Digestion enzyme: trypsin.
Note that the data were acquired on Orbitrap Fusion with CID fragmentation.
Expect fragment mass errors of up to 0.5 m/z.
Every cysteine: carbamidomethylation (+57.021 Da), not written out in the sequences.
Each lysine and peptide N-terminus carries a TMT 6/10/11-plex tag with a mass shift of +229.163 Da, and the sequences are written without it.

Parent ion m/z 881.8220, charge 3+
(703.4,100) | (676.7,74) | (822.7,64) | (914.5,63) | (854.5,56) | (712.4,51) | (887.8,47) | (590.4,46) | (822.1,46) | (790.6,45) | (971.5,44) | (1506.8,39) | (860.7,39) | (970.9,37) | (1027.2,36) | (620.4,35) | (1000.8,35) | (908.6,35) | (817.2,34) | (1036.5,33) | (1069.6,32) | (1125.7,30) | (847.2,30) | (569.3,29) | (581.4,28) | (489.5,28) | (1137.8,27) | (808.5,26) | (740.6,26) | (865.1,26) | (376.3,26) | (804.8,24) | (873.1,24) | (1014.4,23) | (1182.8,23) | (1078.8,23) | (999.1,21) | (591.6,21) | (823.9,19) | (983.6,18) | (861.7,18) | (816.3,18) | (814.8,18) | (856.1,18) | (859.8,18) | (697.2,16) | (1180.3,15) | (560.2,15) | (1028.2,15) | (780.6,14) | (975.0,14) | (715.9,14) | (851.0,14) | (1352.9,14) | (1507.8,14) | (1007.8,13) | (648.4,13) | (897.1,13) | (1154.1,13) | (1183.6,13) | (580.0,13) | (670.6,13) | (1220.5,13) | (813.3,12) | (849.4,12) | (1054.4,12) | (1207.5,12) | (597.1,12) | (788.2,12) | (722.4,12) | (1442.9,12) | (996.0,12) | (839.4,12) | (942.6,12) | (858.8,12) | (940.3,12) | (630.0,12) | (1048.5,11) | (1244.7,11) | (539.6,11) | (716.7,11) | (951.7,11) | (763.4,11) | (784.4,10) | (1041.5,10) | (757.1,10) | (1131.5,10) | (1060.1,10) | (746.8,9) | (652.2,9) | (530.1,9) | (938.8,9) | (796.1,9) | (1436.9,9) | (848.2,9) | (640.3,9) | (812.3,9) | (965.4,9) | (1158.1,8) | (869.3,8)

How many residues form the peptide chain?
Its length is 19 residues.

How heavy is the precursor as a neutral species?
2642.444 Da [(m/z − 1.00728) × 3].

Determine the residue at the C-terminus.
Lysine, K.

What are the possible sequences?
FNPDM(+15.99)DIEDAIHIAILTLK
Est. probability: 0.99

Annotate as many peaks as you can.
y1 376.3; y2 489.5; y3 590.4; y6 887.8; y7 1000.8; y8 1137.8; y11 1436.9; b6 965.4; b8 1207.5; b11 1506.8; b12++ 822.7; b14++ 914.5; b4 or y4 703.4; b15++ or y15++ 970.9; b11 iso1 1507.8

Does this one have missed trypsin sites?
Missed cleavages: none.

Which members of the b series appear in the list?
b6, b8, b11, b12 and b14.

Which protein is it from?
Proteasome subunit alpha type (PAPYR_948, A0ABQ8UUW4), residues 179 to 197.

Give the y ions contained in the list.
y1, y2, y3, y6, y7, y8 and y11.